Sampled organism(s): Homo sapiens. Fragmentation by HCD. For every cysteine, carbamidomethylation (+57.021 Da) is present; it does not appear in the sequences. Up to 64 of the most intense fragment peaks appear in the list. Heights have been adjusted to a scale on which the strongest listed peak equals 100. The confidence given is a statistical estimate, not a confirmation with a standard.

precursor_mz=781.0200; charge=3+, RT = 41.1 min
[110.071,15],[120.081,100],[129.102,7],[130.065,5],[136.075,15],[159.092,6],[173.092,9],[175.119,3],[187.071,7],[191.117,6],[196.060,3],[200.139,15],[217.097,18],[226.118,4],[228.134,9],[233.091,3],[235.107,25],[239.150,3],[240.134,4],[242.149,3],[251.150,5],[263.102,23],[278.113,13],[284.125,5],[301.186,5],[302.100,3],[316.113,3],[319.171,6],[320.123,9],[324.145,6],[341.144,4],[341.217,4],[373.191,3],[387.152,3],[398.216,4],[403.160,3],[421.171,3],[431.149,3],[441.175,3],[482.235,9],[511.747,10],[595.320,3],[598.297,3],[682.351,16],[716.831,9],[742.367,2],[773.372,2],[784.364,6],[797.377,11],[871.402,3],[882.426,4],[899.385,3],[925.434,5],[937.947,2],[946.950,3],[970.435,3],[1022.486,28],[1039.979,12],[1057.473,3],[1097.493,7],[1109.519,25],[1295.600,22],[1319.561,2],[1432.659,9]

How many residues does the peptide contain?
Its length is 20 residues.

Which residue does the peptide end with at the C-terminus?
Arginine, i.e. R.

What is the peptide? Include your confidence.
FDGEEAFLHWSPQDSLYGSR
Match confidence: near certain, 99%

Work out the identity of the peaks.
y1 = 175.119, y3 = 319.171, y4 = 482.235, y5 = 595.320, y6 = 682.351, y7 = 797.377, y8 = 925.434, y9 = 1022.486, y9^2+ = 511.747, y10 = 1109.519, y11 = 1295.600, y12 = 1432.659, y12^2+ = 716.831, y13^2+ = 773.372, y15^2+ = 882.426, y16^2+ = 946.950, y18^2+ = 1039.979, y19^2+ = 1097.493, b2 = 263.102, b3 = 320.123, b11 = 1319.561, y16-H2O^2+ = 937.947, a2 = 235.107, GE internal = 187.071, PQ internal = 226.118, LH internal = 251.150, DGE internal = 302.100, GEE internal = 316.113, HW internal = 324.145, PQD internal = 341.144, GEEA internal = 387.152, FLH internal = 398.216, imm(H) = 110.071, imm(F) = 120.081, imm(Y) = 136.075, imm(W) = 159.092